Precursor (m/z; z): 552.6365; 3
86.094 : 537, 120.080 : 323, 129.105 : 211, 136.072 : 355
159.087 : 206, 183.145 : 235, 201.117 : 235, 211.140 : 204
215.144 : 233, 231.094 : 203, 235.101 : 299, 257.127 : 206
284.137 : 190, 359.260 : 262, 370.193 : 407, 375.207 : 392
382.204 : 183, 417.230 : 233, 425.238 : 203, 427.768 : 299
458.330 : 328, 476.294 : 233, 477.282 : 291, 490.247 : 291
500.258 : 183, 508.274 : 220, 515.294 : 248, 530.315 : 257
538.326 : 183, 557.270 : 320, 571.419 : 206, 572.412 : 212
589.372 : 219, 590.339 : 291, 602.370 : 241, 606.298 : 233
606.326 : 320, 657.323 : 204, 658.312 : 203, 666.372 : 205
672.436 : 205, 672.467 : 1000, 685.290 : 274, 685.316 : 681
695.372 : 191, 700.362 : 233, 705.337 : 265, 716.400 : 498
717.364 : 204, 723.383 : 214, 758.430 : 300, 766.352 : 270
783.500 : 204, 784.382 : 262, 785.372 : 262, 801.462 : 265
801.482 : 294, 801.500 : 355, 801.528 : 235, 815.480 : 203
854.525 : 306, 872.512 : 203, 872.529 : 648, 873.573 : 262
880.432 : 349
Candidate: AQGLEEGVAETLVLVK, probability 99%
Elemental formula: C73H126N18O25
Precursor mass error: -16.0 ppm
Intensity explained: 30%
Protein: Inactive tyrosine-protein kinase 7 (PTK7, Q13308)
Protein positions: 815-830
Protein's organism: Homo sapiens
Neutral mass: 1654.888 Da
Order not shown by the fragments: A1-G3, L4-G7, L14-K16
Peaks accounted for: 359.260 y3, 458.330 y4, 571.419 y5, 672.467 y6, 801.500 y7, 872.529 y8, 257.127 b3, 685.316 b7, 784.382 b8, 783.500 y7-H2O, 854.525 y8-H2O, 427.768 y8-H2O++, 657.323 a7, 86.094 Imm-L/I

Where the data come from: Sample organism: Homo sapiens. Sample conditions: strain: 201B7 induced pluripotent stem cell line (passage 32); material: cell lysate tryptic digest. Proteolysis was carried out with trypsin. For these measurements the instrument was TripleTOF 5600.